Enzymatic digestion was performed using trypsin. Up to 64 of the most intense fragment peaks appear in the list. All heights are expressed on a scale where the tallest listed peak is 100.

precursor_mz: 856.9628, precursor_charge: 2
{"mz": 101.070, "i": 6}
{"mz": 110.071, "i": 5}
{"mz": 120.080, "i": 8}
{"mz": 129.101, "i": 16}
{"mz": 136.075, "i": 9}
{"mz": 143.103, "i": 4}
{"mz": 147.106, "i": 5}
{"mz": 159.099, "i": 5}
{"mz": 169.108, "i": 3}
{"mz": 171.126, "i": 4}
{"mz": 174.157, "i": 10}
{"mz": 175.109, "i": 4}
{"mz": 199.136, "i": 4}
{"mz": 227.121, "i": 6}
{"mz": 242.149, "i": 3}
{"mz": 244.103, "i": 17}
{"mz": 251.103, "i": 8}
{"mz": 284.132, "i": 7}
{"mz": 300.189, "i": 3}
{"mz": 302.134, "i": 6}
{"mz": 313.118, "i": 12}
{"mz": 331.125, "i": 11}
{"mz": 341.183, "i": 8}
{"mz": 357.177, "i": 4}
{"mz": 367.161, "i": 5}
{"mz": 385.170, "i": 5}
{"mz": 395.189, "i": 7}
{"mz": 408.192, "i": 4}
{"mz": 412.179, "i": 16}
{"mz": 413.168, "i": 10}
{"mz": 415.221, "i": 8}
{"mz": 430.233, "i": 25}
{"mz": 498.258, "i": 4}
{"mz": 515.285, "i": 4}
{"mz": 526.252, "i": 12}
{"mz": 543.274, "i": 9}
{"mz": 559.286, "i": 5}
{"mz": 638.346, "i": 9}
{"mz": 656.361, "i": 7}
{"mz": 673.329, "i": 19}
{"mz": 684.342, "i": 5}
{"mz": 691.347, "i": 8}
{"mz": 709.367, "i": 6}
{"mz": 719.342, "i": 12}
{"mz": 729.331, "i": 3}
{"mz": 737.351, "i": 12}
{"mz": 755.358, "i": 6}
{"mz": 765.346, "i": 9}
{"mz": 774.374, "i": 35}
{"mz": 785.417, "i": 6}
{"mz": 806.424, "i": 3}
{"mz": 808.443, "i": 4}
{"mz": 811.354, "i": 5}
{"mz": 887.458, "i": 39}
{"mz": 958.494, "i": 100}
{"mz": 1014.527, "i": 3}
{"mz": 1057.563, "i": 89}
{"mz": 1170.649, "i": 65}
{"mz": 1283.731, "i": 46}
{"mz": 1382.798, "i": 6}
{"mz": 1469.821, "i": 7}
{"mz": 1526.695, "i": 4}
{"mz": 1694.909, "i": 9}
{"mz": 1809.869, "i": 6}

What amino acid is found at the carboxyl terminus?
R = arginine.

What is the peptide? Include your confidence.
QDSVLLVALTNEPSAR [near certain, 99%]

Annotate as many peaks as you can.
559.29 y5 | 673.33 y6 | 774.37 y7 | 887.46 y8 | 958.49 y9 | 1057.56 y10 | 1170.65 y11 | 1283.73 y12 | 1382.80 y13 | 1469.82 y14 | 331.13 b3 | 543.27 b5 | 656.36 b6 | 412.18 b4-H2O | 413.17 b4-NH3 | 526.25 b5-NH3 | 638.35 b6-H2O | 101.07 a1 | 515.29 a5 | 300.19 int(SVL) | 302.13 int(DSV) | 385.17 int(EPSA) | 415.22 int(DSVL)